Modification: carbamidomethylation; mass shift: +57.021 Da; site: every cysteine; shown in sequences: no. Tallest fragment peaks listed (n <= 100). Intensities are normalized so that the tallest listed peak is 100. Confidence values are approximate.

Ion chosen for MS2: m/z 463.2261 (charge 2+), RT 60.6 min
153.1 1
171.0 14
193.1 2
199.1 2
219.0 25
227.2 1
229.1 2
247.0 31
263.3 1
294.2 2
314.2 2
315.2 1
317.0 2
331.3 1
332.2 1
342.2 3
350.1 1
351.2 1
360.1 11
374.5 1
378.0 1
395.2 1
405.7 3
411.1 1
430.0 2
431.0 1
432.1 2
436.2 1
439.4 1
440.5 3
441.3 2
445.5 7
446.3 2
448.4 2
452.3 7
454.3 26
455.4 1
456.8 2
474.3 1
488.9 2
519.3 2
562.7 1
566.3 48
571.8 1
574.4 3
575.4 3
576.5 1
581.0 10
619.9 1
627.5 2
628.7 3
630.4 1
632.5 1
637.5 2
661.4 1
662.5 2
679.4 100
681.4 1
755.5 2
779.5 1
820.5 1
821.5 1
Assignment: DMINGTFK - 99%
Modifications: none | Chemical formula: C40H64N10O13S | Theoretical neutral mass: 924.4375 Da | Precursor mass error: +0.2 ppm | Intensity explained: 70% | Bonds covered: 4 of 7 | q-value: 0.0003 | Organism: Bacillus subtilis | Stretches of unproven order: G5-K8
Identified fragments:
679.4,y6
566.3,y5
247.0,b2
454.3,p-H2O²⁺
219.0,a2
360.1,b3
452.3,y4
342.2,b3-H2O
405.7,y7²⁺

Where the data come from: Biological source: Bacillus subtilis subsp. subtilis str. 168. Sample details: strain: 168 trp+; material: cells; extract: trypsin digest; method: LTQ Orbitrap Elite, CID. Cleavage enzyme: trypsin. The experiment used CID for fragmentation. Low-resolution MS/MS; allow 0.5 m/z on fragment masses.